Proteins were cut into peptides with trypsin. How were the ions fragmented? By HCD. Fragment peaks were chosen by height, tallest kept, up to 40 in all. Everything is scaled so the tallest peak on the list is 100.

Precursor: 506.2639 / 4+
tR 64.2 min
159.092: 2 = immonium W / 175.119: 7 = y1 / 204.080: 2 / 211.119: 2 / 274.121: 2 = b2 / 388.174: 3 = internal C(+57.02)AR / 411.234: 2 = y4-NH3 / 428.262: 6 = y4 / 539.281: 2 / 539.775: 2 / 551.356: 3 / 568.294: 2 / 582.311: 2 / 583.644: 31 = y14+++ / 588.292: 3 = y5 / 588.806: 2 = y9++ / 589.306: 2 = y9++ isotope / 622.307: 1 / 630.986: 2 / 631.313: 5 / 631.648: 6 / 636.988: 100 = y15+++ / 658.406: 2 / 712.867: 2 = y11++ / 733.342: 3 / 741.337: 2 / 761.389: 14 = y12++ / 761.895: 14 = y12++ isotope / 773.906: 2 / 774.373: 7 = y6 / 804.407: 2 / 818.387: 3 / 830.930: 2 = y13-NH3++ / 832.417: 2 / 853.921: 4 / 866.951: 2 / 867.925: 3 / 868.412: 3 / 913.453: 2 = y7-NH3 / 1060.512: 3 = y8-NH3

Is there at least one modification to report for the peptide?
Yep: carbamidomethylation on C2 and carbamidomethylation on C12.

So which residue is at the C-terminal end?
Arginine, written R.

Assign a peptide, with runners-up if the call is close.
IC(+57.02)ARPFTVFRWC(+57.02)PGVR [99%]

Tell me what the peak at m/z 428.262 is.
What appears at m/z 428.262 is y4, namely the last 4 residues (PGVR), charge 1+.

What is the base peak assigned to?
That peak, m/z 636.988, is y15+++: the last 15 residues (CARPFTVFRWCPGVR), charge 3+.

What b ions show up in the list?
b2.